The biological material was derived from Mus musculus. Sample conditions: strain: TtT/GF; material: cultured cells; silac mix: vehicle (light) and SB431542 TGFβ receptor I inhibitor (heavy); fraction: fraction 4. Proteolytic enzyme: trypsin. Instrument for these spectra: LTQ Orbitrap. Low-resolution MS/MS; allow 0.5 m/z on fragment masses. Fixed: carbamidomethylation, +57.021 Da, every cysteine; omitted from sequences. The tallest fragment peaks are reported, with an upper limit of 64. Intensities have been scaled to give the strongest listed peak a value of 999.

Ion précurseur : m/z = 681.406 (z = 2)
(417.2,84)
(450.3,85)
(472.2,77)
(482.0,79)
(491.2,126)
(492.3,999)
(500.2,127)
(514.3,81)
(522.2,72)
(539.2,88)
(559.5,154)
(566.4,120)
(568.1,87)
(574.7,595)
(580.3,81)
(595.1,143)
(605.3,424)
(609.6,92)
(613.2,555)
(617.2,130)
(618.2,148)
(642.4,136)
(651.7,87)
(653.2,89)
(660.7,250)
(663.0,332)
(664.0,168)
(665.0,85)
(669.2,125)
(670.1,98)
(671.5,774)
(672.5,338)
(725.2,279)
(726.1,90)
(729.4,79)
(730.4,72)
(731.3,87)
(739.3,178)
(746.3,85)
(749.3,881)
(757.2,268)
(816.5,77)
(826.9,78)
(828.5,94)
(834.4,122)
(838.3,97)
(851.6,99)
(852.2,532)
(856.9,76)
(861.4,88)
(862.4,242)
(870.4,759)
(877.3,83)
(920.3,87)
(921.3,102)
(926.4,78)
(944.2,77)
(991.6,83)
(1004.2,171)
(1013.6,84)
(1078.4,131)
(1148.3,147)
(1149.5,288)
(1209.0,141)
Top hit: VIASELGSLPELK[Label:13C(6)]
Match probability: 99%
Lower-ranked matches: none
Modified residues: a heavy SILAC label on K13
Elemental formula: C55[13C]6H106N14O20
Monoisotopic mass: 1360.7909 Da
Share of listed intensity explained: 42%
Bonds covered: 6 of 12
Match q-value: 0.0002
Observed mass: 1360.797 Da
Residues whose order the peaks leave open: V1-I2, A3-S4, G7-S8, P10-K13
Peak labels: y4+ (492.3), y5+ (605.3), y7+ (749.3), y8+ (862.4), y9+ (991.6), y11+ (1149.5), b5+ (500.2), b6+ (613.2), b8+ (757.2), b9+ (870.4), y7-H2O+ (731.3), b5-H2O+ (482.0), b8-H2O+ (739.3), a5+ (472.2), a8+ (729.4), y10+ or b11-H2O+ (1078.4)